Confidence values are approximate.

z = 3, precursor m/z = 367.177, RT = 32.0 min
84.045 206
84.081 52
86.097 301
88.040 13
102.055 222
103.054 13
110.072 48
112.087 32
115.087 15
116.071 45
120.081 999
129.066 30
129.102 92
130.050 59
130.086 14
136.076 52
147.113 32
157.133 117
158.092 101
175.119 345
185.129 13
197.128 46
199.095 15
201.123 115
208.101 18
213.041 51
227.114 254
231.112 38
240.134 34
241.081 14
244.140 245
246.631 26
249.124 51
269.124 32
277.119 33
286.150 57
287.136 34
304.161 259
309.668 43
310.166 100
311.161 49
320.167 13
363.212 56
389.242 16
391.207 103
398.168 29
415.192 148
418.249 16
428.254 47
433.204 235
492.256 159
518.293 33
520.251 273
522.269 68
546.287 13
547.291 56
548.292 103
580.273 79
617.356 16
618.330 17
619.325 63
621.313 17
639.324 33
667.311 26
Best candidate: SRFEFEER [99%]
Mods: none
Elemental formula: C48H70N14O16
Calculated monoisotopic mass: 1098.5094 Da
Source protein: C1q domain-containing protein (DPMN_022546, A0A9D4SBT0)
Residues: 29-36
Interpreted peaks:
84.045 206 imm. E-H2O
84.081 52 n/a
86.097 301 n/a
88.040 13 n/a
102.055 222 imm. E
103.054 13 n/a
110.072 48 n/a
112.087 32 imm. R-NH3
115.087 15 n/a
116.071 45 n/a
120.081 999 imm. F
129.066 30 n/a
129.102 92 n/a
130.050 59 n/a
130.086 14 n/a
136.076 52 n/a
147.113 32 n/a
157.133 117 n/a
158.092 101 y(1)-NH3
175.119 345 y(1)
185.129 13 n/a
197.128 46 n/a
199.095 15 n/a
201.123 115 n/a
208.101 18 y(3)-H2O++
213.041 51 n/a
227.114 254 b(2)-NH3
231.112 38 n/a
240.134 34 n/a
241.081 14 n/a
244.140 245 b(2)
246.631 26 n/a
249.124 51 int(FE-CO)
269.124 32 n/a
277.119 33 int(FE)
286.150 57 y(2)-H2O
287.136 34 y(2)-NH3
304.161 259 y(2)
309.668 43 n/a
310.166 100 n/a
311.161 49 n/a
320.167 13 n/a
363.212 56 a(3)
389.242 16 n/a
391.207 103 b(3)
398.168 29 n/a
415.192 148 y(3)-H2O
418.249 16 n/a
428.254 47 n/a
433.204 235 y(3)
492.256 159 a(4)
518.293 33 n/a
520.251 273 b(4)
522.269 68 n/a
546.287 13 n/a
547.291 56 n/a
548.292 103 n/a
580.273 79 y(4)
617.356 16 n/a
618.330 17 n/a
619.325 63 n/a
621.313 17 n/a
639.324 33 n/a
667.311 26 n/a

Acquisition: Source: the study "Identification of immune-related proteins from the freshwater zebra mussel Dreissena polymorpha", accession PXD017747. Material from Dreissena polymorpha was analysed. The study looks for immune proteins of the zebra mussel Dreissena polymorpha by exposing pooled hemolymph ex vivo for 4 h to the protozoan Cryptosporidium parvum or to RNA poly I:C (a virus mimic), against unexposed controls. Hemocytes and plasma were analysed separately by label-free shotgun proteomics, with five replicates per condition and compartment. For digestion, trypsin was used. The experiment used Q Exactive HF as its mass spectrometer.